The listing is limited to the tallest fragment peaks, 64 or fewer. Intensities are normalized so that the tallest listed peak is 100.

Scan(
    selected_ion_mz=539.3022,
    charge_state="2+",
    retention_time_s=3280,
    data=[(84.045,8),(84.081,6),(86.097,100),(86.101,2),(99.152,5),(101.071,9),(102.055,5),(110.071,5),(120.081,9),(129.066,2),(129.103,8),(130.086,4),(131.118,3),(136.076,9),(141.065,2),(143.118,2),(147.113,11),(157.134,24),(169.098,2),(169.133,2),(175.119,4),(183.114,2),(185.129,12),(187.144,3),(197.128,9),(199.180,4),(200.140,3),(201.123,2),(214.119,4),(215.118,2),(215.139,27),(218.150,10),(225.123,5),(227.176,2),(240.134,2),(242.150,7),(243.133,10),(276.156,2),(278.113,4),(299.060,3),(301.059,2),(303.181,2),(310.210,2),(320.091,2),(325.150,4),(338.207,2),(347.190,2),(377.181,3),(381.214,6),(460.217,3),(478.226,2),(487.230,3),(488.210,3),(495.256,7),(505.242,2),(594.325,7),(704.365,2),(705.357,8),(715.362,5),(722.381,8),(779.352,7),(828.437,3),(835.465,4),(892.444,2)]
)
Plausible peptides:
  ELLQVNYAK [98%]
Modified residues: none
Chemical formula: C49H80N12O15
Theoretical neutral mass: 1076.5866 Da
Mass error: +3.0 ppm
Explained intensity: 68%
Bonds covered: 7 of 8
Observed mass: 1076.590 Da
Assignments: 147.113: y1, 218.150: y2, 381.214: y3, 495.256: y4, 594.325: y5, 722.381: y6, 835.465: y7, 243.133: b2, 129.103: y1-H2O, 130.086: y1-NH3, 200.140: y2-H2O, 201.123: y2-NH3, 478.226: y4-NH3, 705.357: y6-NH3, 225.123: b2-H2O, 338.207: b3-H2O, 102.055: a1, 215.139: a2, 199.180: int(LL-CO), 214.119: int(VN), 227.176: int(LL), 242.150: int(LQ), 278.113: int(NY), 377.181: int(VNY), 505.242: int(QVNY), 84.045: E-H2O immonium, 84.081: K-NH3 immonium, 86.097: L/I immonium, 101.071: Q immonium, 136.076: Y immonium

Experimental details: 10 mg bone powder drilled with a diamond-tipped drill, digested in 96-well plates, C18 plate peptide cleanup; analysed by MALDI-FTICR (solarix XR 9.4 T) and nanoLC Orbitrap Q Exactive Plus. Cleavage enzyme: trypsin. Fragmentation technique: HCD.